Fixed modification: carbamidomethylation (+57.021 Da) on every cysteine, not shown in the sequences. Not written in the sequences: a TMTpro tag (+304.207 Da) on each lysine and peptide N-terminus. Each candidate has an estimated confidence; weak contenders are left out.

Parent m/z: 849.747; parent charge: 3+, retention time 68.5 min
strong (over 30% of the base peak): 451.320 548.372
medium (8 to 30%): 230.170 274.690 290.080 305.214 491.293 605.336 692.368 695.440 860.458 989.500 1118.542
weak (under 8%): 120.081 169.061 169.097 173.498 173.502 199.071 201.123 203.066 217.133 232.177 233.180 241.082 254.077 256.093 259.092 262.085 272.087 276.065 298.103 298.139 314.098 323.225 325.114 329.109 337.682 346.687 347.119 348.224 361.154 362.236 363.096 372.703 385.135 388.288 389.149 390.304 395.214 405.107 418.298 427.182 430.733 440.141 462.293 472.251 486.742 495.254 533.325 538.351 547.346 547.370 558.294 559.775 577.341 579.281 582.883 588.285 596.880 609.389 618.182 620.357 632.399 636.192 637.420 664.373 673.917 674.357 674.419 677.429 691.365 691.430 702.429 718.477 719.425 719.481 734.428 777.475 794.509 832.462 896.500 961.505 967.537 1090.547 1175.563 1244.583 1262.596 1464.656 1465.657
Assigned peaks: y(1) +K at 451.320 | y(2) +P at 548.372 | y(2)²⁺ at 274.690 | y(3) +F at 695.440 | y(3)²⁺ at 348.224 | y(4) +V at 794.509 | b(1) +W at 491.293 | b(2) +N at 605.336 | b(3) +S at 692.368 | b(5) +PA at 860.458 | b(6) +E at 989.500 | b(7) +E at 1118.542 | b(8) +G at 1175.563 | b(9) +S at 1262.596 | b(11) +SD at 1464.656 | y(3)-H2O at 677.429 | y(4)-NH3 at 777.475 | b(3)-H2O at 674.357 | b(9)-H2O at 1244.583 | a(2) at 577.341 | a(3) at 664.373 | a(5) at 832.462 | a(6) at 961.505 | a(7) at 1090.547 | int. PA at 169.097 | int. SD at 203.066 | int. EE-H2O at 241.082 | int. EE at 259.092 | int. CE-CO at 262.085 | int. DC at 276.065 | int. CE at 290.080 | int. PAE at 298.139 | int. GSSD at 347.119 | int. SDC at 363.096 | int. CEV at 389.149 | int. DCE at 405.107 | int. PAEE at 427.182 | immonium F at 120.081 | cleaved tag at 305.214 | b(11) isotope at 1465.657
Best hit: WNSPAEEGSSDCEVFPK
Confidence: firm, 99%
Runners-up: none found
Formula: C99[13C]14H169N23[15N]4O37S
Calculated mass: 2546.2244 Da
Matched intensity: 71%
Backbone bonds with an ion: 13 of 16
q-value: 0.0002
Measured neutral mass: 2546.219 Da
Order taken from the database: P4-A5, S10-D11, C12-E13

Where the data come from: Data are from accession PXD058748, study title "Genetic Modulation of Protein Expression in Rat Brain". The sample analysed here came from Rattus norvegicus. Conditions of this sample: material: whole brain. Cleavage enzyme: trypsin. Acquisition: HCD on Orbitrap Fusion.